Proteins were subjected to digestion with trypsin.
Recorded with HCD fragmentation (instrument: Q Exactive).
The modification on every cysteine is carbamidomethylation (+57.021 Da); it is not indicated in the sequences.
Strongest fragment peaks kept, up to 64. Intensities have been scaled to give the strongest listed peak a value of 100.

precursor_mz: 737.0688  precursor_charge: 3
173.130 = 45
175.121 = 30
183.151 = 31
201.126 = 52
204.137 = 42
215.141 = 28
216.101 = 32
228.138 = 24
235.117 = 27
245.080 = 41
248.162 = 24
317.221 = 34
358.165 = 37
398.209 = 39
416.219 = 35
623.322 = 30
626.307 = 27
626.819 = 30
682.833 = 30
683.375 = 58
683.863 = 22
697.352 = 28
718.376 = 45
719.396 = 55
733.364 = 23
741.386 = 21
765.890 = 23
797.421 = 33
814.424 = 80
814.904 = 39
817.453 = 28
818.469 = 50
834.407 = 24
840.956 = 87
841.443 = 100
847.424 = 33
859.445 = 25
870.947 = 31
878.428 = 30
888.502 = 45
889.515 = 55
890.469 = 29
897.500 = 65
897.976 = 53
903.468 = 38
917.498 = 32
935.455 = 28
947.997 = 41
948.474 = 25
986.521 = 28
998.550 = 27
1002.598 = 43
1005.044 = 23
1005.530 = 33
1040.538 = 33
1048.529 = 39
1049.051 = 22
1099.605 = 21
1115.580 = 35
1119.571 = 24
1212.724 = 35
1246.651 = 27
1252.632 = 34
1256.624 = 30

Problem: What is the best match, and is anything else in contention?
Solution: LSNTLSLDIHENHSFALLGK
Confidence in the match: 0.99

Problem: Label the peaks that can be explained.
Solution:
173.130 a2
201.126 b2
204.137 y2
317.221 y3
398.209 b4-H2O
416.219 b4
626.819 y11++
683.375 y12++
797.421 y14++
947.997 y17++
1005.044 y18++
1048.529 y19++
1115.580 y10
1252.632 y11

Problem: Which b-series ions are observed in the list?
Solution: b2 and b4.

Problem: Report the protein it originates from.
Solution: Tripeptidyl-peptidase 2 (TPP2, P29144), residues 914 to 933.

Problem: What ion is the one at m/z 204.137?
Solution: m/z 204.137 corresponds to y2, i.e. the last 2 residues (GK), charge 1+.